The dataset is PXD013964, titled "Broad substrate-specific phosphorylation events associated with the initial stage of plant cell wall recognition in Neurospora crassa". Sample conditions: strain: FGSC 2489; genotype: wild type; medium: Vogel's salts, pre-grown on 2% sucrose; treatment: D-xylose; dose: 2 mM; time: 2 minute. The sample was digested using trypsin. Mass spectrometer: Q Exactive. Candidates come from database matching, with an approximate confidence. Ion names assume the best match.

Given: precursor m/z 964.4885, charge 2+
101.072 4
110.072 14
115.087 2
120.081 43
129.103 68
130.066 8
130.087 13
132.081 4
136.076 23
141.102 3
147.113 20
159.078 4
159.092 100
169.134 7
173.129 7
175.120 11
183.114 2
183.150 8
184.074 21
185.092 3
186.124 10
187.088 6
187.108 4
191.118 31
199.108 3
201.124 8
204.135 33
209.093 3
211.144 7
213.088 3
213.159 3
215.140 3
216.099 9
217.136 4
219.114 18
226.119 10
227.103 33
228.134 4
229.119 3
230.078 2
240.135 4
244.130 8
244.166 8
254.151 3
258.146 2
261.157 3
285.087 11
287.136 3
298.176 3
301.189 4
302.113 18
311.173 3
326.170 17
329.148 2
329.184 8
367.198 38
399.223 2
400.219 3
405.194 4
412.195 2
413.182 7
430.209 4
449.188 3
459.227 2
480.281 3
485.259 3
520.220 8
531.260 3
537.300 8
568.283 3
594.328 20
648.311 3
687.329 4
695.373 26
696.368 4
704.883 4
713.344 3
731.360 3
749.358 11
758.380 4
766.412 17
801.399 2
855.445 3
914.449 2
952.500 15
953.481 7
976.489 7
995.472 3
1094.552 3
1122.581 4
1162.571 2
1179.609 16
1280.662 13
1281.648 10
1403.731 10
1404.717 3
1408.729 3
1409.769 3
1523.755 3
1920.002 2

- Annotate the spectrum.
  m/z 159.092: immonium W
m/z 129.103: y1-H2O
m/z 120.081: immonium F
m/z 367.198: y3
m/z 204.135: y2
m/z 191.118: a2
m/z 695.373: y7
m/z 136.076: immonium Y
m/z 147.113: y1
m/z 594.328: y6
m/z 219.114: b2
m/z 302.113: internal-WD
m/z 766.412: y8
m/z 1179.609: y12
m/z 952.500: y9
m/z 1280.662: y13
m/z 130.087: y1-NH3
m/z 749.358: b6
m/z 186.124: y2-H2O
m/z 216.099: internal-TGG
m/z 520.220: b4
m/z 244.130: internal-DK
m/z 537.300: y5
m/z 329.184: internal-TGGL
m/z 976.489: b9
m/z 687.329: b13-H2O++
m/z 696.368: y14-NH3++
m/z 159.078: internal-TG
m/z 228.134: internal-GGL
m/z 405.194: b3
m/z 187.108: y2-NH3
m/z 704.883: y14++
m/z 430.209: internal-WDK
m/z 1122.581: y11
m/z 480.281: y4
m/z 531.260: internal-WDKT
m/z 731.360: b6-H2O
m/z 648.311: b5
m/z 855.445: y16++
m/z 287.136: internal-ATGG
m/z 1162.571: b10

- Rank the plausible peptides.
  AFWDKTGGLWATGGLYGK [99%]